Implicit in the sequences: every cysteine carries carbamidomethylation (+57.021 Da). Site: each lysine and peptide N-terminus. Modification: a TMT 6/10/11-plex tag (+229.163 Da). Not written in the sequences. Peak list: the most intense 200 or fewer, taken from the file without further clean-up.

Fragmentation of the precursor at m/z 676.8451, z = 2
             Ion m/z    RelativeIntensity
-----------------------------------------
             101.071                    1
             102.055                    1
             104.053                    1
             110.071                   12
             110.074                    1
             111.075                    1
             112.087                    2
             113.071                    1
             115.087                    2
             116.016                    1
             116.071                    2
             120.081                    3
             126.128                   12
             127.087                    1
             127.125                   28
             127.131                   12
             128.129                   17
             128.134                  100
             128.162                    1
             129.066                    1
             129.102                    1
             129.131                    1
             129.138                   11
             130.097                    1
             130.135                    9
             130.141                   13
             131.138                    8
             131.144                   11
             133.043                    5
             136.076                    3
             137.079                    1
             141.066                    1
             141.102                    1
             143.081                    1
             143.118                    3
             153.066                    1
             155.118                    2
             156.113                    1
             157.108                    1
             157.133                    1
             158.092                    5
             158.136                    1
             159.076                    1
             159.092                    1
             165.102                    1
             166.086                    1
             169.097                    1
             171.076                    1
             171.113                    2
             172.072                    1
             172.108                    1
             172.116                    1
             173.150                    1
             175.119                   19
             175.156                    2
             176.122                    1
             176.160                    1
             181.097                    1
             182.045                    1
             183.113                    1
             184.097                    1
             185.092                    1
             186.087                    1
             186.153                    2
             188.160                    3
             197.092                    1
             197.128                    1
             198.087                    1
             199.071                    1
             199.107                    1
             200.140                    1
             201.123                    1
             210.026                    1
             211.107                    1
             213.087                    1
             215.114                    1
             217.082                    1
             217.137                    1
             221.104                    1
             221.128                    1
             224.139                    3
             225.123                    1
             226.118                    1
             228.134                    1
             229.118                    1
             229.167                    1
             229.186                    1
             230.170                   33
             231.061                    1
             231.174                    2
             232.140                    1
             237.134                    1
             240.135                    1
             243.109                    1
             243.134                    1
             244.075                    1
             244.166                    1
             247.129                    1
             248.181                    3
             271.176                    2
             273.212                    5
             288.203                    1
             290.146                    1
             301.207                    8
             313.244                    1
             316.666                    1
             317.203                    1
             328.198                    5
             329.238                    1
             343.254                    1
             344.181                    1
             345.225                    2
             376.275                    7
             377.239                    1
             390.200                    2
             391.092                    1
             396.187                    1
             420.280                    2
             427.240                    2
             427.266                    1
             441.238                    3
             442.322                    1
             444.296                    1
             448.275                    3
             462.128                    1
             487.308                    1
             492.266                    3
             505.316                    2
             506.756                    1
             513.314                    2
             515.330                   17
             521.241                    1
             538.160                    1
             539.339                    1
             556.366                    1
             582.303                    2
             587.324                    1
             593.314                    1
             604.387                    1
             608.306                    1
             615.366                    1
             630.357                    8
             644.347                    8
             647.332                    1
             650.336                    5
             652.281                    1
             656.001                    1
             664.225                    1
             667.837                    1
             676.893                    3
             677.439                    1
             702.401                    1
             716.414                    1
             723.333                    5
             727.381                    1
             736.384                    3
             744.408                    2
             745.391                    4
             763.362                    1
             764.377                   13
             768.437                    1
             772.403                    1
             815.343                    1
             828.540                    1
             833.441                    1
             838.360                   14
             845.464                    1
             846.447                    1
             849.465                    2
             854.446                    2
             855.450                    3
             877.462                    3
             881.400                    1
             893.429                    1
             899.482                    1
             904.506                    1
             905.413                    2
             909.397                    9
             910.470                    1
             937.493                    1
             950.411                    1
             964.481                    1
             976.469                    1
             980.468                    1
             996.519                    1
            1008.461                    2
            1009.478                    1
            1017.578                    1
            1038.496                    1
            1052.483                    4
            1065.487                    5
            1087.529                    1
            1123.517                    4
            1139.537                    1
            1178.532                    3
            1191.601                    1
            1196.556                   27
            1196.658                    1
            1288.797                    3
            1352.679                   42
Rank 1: AFCDDAVGLR
Certainty: near certain, 99%
Close rivals: nothing close
Molecular formula: C55[13C]4H94N15[15N]O18S; Theoretical neutral mass: 1351.6757 Da; Error: -0.1 ppm; Intensity explained: 67%; Bond coverage: 9 of 9; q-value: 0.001; Protein match: Rap1 GTPase-activating protein 2 (RAP1GAP2, Q684P5); Precursor neutral mass: 1351.676 Da
Fragment annotation:
mz,ion
112.087,Imm-R-NH3
120.081,Imm-F
126.128,reporter
127.125,reporter
127.131,reporter
128.129,reporter
128.134,reporter
129.131,reporter
129.138,reporter
130.135,reporter
130.141,reporter
131.138,reporter
131.144,reporter
133.043,Imm-C(cam)
157.108,y1-H2O
158.092,y1-NH3
175.119,y1
176.122,y1 iso1
228.134,int(AVG)
230.170,cleaved tag
231.174,cleaved tag iso1
271.176,y2-NH3
273.212,a1
288.203,y2
301.207,b1
328.198,y3-NH3
345.225,y3
391.092,int(CDD)
420.280,a2
427.266,y4-NH3
444.296,y4
448.275,b2
462.128,int(CDDA)
515.330,y5
538.160,int(FCDD)
608.306,b3
630.357,y6
667.837,precursor-H2O^2+
723.333,b4
838.360,b5
881.400,a6
905.413,y8
909.397,b6
980.468,a7
1008.461,b7
1052.483,y9
1065.487,b8
1352.679,precursor

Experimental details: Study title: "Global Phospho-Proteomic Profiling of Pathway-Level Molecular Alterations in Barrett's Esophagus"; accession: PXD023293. This one is from Homo sapiens. The sample: material: esophageal biopsy; multiplexed: Barrett's esophagus, paired adjacent normal and non-Barrett's control biopsies. The protease here was trypsin. Source instrument: Q Exactive HF-X. Peaks come from MaxQuant's processed lists, in which most multiply charged fragments are given as 1+.